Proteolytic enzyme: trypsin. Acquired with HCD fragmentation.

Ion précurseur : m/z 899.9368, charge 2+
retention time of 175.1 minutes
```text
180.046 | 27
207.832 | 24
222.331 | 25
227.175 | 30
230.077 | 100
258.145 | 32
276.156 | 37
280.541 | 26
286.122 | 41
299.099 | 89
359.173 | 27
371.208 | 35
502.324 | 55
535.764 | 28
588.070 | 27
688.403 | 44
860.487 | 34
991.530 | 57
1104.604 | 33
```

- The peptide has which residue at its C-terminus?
  K, that is, lysine.

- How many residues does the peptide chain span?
  15 amino acid residues.

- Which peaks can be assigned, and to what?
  {"276.156": "y2", "502.324": "y4", "688.403": "y5", "860.487": "y7", "991.530": "y8", "1104.604": "y9", "230.077": "b2", "258.145": "y2-H2O", "299.099": "b3-H2O", "227.175": "internal LL", "359.173": "internal NIM", "371.208": "internal AWL"}

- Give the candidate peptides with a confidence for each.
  {"DNSYTNIMTAWLLEK": "very strong"}

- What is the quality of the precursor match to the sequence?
  From the calculated m/z, 899.9376, an error of -0.9 ppm follows.